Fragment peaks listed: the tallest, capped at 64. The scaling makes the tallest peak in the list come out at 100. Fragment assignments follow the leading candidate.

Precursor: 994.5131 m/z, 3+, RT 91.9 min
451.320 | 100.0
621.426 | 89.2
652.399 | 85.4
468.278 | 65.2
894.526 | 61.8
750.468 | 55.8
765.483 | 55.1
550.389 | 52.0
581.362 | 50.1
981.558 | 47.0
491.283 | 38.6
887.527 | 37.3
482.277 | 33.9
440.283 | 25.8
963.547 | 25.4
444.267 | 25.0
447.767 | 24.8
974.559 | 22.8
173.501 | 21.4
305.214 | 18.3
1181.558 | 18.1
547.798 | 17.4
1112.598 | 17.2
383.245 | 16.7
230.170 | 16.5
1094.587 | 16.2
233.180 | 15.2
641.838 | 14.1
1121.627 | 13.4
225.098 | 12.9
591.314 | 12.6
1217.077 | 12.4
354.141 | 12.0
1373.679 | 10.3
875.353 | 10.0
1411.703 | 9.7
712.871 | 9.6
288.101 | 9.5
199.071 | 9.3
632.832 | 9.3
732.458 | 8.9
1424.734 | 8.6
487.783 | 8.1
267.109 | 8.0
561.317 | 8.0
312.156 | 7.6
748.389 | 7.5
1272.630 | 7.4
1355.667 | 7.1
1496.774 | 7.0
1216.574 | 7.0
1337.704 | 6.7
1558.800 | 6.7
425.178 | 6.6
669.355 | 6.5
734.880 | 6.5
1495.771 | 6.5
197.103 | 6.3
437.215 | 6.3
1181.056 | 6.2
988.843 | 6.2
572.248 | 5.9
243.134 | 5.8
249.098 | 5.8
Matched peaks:
y1+: 451.320
y2+: 550.389
y3+: 621.426
y4+: 750.468
y5+: 887.527
y5++: 444.267
y6+: 974.559
y6++: 487.783
y7+: 1121.627
y7++: 561.317
y9+: 1337.704
y9++: 669.355
y10+: 1424.734
y10++: 712.871
y11+: 1495.771
y11++: 748.389
b1+: 468.278
b2+: 581.362
b3+: 652.399
b4+: 765.483
b5+: 894.526
b6+: 981.558
b7+: 1112.598
b8+: 1272.630
b9+: 1373.679
b18++: 1181.056
b19++: 1216.574
y4-H2O+: 732.458
b6-H2O+: 963.547
b7-H2O+: 1094.587
b9-H2O+: 1355.667
a1+: 440.283
prec-NH3+++: 988.843
int(SH-CO): 197.103
int(SH): 225.098
int(LE): 243.134
int(HE-H2O): 249.098
int(HE): 267.109
int(SHE): 354.141
int(SHEA): 425.178
int(HEAV): 437.215
cleaved tag: 305.214
b19++ isotope: 1217.077
y11+ isotope: 1496.774
First choice: (+304.21)-YLALESMC(+57.02)TLASSEFSHEAVK(+304.21)
Chance of being right: 0.99
Molecular formula: C119[13C]14H211N27[15N]4O41S2; Monoisotopic mass: 2980.5171 Da; Mass error: +0.1 ppm; Share of listed intensity explained: 78%; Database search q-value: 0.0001; Order not shown by the fragments: S13-E14

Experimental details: The sample is from Rattus norvegicus. Conditions of this sample: material: whole brain. Enzymatic digestion was performed using trypsin. Instrument: Orbitrap Fusion (fragmentation by HCD).